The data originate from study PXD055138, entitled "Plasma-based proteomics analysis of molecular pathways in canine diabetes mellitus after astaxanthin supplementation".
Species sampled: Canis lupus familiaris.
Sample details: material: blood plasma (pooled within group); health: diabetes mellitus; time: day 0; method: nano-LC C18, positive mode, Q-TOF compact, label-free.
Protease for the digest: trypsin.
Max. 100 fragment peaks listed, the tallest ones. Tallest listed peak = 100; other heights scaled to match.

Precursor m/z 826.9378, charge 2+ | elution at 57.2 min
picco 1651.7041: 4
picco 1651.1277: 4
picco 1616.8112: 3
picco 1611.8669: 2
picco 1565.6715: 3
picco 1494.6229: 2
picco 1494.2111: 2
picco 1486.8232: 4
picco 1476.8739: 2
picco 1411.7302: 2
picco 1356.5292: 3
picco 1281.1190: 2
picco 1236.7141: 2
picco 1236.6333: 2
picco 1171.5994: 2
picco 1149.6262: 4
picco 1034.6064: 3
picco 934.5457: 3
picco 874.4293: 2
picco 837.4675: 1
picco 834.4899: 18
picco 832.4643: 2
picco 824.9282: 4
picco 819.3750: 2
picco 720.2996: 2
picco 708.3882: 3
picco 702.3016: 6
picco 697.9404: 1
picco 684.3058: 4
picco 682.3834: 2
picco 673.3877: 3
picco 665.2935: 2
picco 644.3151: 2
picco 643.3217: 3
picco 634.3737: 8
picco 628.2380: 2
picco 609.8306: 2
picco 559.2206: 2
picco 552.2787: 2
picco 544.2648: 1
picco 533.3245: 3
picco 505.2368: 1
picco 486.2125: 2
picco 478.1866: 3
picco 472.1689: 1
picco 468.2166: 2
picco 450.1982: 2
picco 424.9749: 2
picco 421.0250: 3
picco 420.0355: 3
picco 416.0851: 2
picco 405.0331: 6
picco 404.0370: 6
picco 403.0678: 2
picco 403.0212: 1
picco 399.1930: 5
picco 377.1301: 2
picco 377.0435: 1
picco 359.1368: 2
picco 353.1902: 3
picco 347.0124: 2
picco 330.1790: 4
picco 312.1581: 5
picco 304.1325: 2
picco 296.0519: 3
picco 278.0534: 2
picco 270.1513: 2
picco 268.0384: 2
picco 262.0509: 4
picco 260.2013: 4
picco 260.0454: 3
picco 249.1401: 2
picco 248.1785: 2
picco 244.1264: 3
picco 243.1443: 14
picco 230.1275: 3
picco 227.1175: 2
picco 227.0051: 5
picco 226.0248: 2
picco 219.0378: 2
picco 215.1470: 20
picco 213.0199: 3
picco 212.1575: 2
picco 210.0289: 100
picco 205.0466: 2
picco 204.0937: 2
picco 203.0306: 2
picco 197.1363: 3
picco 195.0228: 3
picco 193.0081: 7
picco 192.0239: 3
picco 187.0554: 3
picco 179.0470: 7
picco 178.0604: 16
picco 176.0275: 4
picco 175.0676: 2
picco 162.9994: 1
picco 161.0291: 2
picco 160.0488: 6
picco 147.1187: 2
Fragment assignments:
147.1187	y1 +K
260.2013	y2 +I
533.3245	y4 +C[+57.0215]L
634.3737	y5 +T
834.4899	y7 +SI
1034.6064	y9 +TV
1149.6262	y10 +D
1236.6333	y11 +S
243.1443	b2 +EL
330.1790	b3 +S
720.2996	b7
819.3750	b8 +V
609.8306	y11-H2O²⁺
312.1581	b3-H2O
399.1930	b4-H2O
486.2125	b5-H2O
702.3016	b7-H2O
215.1470	a2
377.1301	int. SSSD
Best candidate: ELSSSDTVSITC[+57.0215]LIK
Probability correct: 99%
Could also be: n/a
Modifications: carbamidomethylation on C12; Matched intensity: 25%; Bonds covered: 11 of 14; Residues the ladder does not order: E1-L2, S9-I10, C12-L13